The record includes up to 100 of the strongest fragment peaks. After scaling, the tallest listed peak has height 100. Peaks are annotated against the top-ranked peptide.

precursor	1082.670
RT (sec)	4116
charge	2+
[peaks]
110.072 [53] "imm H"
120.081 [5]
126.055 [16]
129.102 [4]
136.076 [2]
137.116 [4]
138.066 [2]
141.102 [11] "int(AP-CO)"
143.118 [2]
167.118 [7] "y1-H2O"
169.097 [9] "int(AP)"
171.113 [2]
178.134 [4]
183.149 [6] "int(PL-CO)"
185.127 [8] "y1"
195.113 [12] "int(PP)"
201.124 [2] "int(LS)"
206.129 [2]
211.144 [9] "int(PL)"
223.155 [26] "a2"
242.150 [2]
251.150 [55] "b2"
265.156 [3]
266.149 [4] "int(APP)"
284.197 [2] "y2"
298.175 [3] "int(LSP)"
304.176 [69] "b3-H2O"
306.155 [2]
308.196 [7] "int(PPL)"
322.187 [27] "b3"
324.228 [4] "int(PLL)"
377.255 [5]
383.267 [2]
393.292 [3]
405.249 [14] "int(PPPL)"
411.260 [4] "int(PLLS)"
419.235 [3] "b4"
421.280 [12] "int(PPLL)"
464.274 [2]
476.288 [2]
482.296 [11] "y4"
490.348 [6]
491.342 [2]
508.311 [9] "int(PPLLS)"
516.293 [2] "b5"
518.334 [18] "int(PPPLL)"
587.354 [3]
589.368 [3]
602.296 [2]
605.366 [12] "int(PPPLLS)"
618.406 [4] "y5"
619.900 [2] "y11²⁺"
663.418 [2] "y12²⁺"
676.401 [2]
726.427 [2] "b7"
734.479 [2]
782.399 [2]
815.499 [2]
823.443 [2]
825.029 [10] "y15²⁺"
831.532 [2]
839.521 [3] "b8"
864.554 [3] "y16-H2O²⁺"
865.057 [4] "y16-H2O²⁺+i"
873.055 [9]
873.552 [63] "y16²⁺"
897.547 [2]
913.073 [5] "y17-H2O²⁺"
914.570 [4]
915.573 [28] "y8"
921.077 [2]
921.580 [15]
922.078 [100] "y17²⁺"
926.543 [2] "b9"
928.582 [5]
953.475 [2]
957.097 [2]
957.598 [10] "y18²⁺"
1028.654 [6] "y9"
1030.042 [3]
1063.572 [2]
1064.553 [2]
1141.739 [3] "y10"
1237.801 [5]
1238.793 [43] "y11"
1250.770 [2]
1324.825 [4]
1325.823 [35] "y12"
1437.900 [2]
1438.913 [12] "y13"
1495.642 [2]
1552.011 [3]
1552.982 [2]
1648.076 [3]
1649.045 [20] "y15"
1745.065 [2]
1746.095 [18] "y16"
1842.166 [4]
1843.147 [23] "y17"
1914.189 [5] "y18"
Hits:
1. HLAPPPLLSPLLPSIK[+8.0142]PTVR[+10.0083], confident
Mods: a heavy SILAC label on K16 and a heavy SILAC label on R20; Formula: C90[13C]12H172N20[15N]6O24; Intensity explained: 83%; Backbone bonds with an ion: 14 of 19; Species: Homo sapiens; Precursor neutral mass: 2163.325 Da; Order taken from the database: H1-L2, P6-L7, P13-I15, P17-T18

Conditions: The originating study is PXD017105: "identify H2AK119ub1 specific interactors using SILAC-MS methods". Species sampled: Homo sapiens. Experimental condition: strain: HEK293T; material: nuclear extract pull-down; extract: mononucleosome pull-down, in-gel digest; bait: H2AK119ub1 mononucleosome and unmodified H2A mononucleosome mixed. Proteolytic enzyme: trypsin. Precursors were fragmented using HCD; instrument: Q Exactive.